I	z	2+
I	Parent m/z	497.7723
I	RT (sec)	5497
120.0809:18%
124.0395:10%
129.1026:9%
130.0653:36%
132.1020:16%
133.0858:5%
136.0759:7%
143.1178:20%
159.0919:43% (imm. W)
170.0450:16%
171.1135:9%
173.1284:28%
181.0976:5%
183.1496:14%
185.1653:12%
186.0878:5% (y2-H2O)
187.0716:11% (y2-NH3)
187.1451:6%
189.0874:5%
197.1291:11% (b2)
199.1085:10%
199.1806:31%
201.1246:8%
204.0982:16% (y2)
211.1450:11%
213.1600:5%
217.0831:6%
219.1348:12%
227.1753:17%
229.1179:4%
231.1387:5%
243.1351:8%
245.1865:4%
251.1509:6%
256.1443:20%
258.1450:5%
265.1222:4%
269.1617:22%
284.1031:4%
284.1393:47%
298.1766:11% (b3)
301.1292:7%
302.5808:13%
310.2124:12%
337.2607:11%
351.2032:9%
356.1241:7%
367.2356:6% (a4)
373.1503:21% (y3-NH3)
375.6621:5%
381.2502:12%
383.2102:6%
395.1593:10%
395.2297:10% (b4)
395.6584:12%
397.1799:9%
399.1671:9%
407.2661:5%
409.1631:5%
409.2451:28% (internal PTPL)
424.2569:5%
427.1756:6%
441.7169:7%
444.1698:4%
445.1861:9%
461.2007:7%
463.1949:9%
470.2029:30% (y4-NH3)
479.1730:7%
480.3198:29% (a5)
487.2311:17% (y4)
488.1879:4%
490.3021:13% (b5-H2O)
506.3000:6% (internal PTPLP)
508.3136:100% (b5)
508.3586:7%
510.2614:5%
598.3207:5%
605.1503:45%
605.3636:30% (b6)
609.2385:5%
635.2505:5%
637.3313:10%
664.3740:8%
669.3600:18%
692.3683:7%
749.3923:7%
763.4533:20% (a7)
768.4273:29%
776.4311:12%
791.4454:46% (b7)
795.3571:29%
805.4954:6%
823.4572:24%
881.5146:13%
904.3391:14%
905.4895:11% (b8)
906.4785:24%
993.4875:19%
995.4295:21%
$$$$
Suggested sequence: VPTPLPWNA
Match confidence: confident
Error: +1.7 ppm; Explained intensity: 33%; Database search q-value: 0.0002; Taxon: Homo sapiens; Residues the ladder does not order: V1-P2

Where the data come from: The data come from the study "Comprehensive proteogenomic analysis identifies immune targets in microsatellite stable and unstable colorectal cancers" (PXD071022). The sample is from Homo sapiens. Sample details: material: primary tumor tissue (large intestine); clinical group: mucinous adenocarcinoma; extract: HLA class I peptides (W6/32 immunoprecipitation). Which protease was used? None; the peptides were measured undigested. The spectra were recorded on Orbitrap Ascend.